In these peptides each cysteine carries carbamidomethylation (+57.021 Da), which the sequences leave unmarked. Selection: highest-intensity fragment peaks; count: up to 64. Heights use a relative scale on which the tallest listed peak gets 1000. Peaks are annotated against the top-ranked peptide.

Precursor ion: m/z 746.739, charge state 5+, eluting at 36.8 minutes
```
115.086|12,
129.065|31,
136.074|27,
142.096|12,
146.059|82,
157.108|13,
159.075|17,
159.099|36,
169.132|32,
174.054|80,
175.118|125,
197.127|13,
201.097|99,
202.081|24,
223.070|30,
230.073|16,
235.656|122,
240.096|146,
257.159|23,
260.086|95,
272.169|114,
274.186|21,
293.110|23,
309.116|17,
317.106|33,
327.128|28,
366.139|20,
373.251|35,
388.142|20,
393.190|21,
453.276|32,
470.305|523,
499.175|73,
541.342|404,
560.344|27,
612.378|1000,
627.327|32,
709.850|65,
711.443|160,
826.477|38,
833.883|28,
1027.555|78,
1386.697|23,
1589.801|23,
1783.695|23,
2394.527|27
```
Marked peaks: 612.378 y6, 470.305 y4, 541.342 y5, 711.443 y7, 175.118 y1, 235.656 y4++, 260.086 int(SGD), 1027.555 y10, 826.477 y8, 373.251 y3, 317.106 int(SND), 169.132 int(PV-CO), 453.276 y4-NH3, 136.074 imm. Y, 202.081 int(SN), 257.159 y2-NH3, 293.110 int(EY), 274.186 y2, 388.142 int(QSGD), 159.075 int(SA), 197.127 int(PV), 157.108 y1-H2O
Shortlist:
* [Acetyl]-SEDEYLEIQGITREQSGDYECSASNDVAAPVVR	90%
Modified residues: acetylation on the N-terminus
Formula: C155H241N43O62S
Calculated mass: 3728.6748 Da
Share of listed intensity explained: 73%
Protein: Neurotrimin (NTM, Q9P121)
Position in protein: 181-213
Protein's organism: Homo sapiens
Observed mass: 3728.659 Da

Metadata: Sample species: Homo sapiens. Fragmentation = HCD.